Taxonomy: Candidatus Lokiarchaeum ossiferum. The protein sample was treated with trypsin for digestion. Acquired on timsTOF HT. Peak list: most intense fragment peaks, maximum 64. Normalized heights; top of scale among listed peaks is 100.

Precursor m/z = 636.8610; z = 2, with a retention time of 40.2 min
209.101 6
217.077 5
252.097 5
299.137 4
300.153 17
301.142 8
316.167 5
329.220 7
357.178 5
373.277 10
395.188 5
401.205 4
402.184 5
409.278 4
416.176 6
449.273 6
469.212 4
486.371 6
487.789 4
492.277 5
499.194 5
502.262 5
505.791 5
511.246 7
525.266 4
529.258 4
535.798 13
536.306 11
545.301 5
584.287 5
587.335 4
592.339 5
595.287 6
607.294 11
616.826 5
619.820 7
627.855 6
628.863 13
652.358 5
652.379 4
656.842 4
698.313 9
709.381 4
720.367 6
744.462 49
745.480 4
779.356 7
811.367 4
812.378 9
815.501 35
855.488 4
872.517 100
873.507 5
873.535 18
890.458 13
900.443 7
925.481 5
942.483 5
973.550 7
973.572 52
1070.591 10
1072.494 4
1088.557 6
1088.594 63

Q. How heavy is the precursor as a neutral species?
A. Subtract 1.00728 from the m/z and multiply the result by 2: 1271.707 Da.

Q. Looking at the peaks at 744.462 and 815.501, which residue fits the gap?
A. The observed gap, 71.039, agrees with the residue mass of alanine (A), 71.037.

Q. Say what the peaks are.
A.
  373.277 y3
  486.371 y4
  744.462 y7
  815.501 y8
  872.517 y9
  973.572 y10
  1088.594 y11
  300.153 b3
  401.205 b4
  529.258 b6
  900.443 b10
  855.488 y9-NH3
  1070.591 y11-H2O
  535.798 y11-H2O(2+)
  592.339 y12-H2O(2+)
  511.246 b6-H2O
  627.855 prec-H2O(2+)

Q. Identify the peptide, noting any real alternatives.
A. AIDTGAGNSLLLK, probability 0.99